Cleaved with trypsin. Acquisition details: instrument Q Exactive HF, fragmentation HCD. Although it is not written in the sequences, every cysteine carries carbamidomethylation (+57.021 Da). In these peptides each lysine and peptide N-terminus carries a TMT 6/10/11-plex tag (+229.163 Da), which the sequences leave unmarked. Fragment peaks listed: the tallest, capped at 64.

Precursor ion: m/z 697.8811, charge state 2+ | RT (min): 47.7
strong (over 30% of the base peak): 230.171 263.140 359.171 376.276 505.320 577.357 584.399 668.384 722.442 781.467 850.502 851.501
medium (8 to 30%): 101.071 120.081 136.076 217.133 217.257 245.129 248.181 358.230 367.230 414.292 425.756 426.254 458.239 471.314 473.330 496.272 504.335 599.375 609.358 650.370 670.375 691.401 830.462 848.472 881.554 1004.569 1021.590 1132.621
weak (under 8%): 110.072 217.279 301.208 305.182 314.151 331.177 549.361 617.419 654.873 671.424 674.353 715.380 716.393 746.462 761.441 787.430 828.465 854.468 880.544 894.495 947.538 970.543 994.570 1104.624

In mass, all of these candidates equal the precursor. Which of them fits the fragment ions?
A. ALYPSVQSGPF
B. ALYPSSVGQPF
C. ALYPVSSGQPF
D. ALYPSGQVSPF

Choice B (ALYPSSVGQPF).

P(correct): 99%
Peaks accounted for: 263.140 y2 +PF | 301.208 b1 +A | 414.292 b2 +L | 577.357 b3 +Y | 761.441 b5 +PS | 848.472 b6 +S | 947.538 b7 +V | 1004.569 b8 +G | 1132.621 b9 +Q | 245.129 y2-H2O | 830.462 b6-H2O | 549.361 a3 | 1104.624 a9 | 101.071 immonium Q | 120.081 immonium F | 136.076 immonium Y | 230.171 intact tag